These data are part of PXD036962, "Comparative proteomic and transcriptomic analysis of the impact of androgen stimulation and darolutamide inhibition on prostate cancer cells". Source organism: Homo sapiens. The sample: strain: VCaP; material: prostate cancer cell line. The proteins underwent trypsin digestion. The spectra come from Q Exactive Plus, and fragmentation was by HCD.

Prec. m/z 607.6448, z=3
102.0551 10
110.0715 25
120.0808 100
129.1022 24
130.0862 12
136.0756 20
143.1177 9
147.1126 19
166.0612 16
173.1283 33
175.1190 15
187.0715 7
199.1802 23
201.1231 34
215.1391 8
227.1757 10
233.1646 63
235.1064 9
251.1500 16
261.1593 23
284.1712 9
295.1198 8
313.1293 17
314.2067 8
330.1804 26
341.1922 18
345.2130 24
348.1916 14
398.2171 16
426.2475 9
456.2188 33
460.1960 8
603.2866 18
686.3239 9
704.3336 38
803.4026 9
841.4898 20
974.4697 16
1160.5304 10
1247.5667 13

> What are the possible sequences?
IFSLLSGEGNVTFN[+0.9840]GHK [confident, 99%]

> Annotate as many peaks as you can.
F immonium 120.08
a2 233.16
y6 704.33
int. SL 201.12
y4 456.22
int. SL-CO 173.13
b3-H2O 330.18
H immonium 110.07
y1-H2O 129.10
b2 261.16
int. LL-CO 199.18
y1 147.11
y3 341.19
y5 603.29
y9 974.47
b3 348.19
y12 1247.57
y1-NH3 130.09
E immonium 102.06
int. LL 227.18
y11 1160.53
int. FS 235.11
y2 284.17
y7 803.40
y6-H2O 686.32
int. SLL 314.21
int. GE 187.07

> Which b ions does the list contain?
b2 and b3.

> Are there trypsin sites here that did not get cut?
Zero.

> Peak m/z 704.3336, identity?
The identity of the m/z 704.3336 peak is y6: the last 6 residues (TFNGHK), charge 1+.